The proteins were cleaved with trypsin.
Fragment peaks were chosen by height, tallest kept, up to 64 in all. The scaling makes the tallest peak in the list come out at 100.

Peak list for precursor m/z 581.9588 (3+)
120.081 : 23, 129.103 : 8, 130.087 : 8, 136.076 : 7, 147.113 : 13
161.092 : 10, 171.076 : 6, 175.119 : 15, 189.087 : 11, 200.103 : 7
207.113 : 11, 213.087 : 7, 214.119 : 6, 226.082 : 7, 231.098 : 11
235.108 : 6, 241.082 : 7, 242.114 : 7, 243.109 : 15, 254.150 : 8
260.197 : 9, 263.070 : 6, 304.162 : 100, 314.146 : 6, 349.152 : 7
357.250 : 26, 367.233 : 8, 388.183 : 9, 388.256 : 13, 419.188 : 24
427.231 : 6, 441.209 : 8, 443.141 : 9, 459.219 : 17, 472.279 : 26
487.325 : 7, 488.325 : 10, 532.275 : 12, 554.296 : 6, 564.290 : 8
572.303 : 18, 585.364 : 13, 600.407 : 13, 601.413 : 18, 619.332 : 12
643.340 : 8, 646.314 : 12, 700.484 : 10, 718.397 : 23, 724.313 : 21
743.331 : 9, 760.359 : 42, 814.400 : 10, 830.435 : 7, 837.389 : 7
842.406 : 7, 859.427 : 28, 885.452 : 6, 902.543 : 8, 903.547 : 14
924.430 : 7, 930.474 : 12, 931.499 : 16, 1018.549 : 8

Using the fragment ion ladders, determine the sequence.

With a charge of 3+, the precursor at m/z 581.9588 amounts to 1742.855 Da as a neutral molecule.

y ladder as read from the C-terminus, with water plus a proton (19.018) as the base:
y1 175.119: +156.101 = R
y2 304.162: +129.043 = E
y3 419.188: +115.026 = a mass that would fit D
y4 532.275: +113.087 = L/I
y5 646.314: +114.039 = N
y6 760.359: +114.045 = N
y7 859.427: +99.068 = V
y8 930.474: +71.047 = A
MH+ minus the last y ion: 813.39 = a stretch of undetermined residues

Beginning at a proton (1.007), read the b ions from the N-terminus:
b2 189.087: +188.080 = a gap that may be G + M, or S + T (this step gives no order)
b4 388.183: +199.096 = a gap that may be A + Q (this step gives no order)
b5 459.219: +71.036 = A
b6 572.303: +113.084 = L/I
b8 814.400: +242.097 = a gap that may be N + Q (this step gives no order)
b9 885.452: +71.052 = A

These singly charged ions give only part of the sequence: <gap 188.080><gap 199.096>AL<gap 242.097>AVNNL<gap 115.026>ER. Mass does not tell L from I, so L stands for either.

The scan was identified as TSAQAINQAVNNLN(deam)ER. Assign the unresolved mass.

The gap of 188.080 is TS, calculated 188.080.
The gap of 199.096 is AQ, calculated 199.096.
The gap of 242.097 is NQ, calculated 242.102.
The gap of 115.026 is N(deam), calculated 115.027.
Its calculated mass is 1742.855 Da, and the precursor gives 1742.855.

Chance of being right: 99%
What each peak is: 161.092 -> a2 | 171.076 -> b2-H2O | 175.119 -> y1 | 189.087 -> b2 | 200.103 -> int. AQ | 214.119 -> int. VN | 242.114 -> b3-H2O | 243.109 -> int. NQ | 304.162 -> y2 | 314.146 -> int. NQA | 388.183 -> b4 | 419.188 -> y3 | 427.231 -> int. QAIN | 441.209 -> b5-H2O | 459.219 -> b5 | 532.275 -> y4 | 554.296 -> b6-H2O | 572.303 -> b6 | 646.314 -> y5 | 743.331 -> y6-NH3 | 760.359 -> y6 | 814.400 -> b8 | 842.406 -> y7-NH3 | 859.427 -> y7 | 885.452 -> b9 | 930.474 -> y8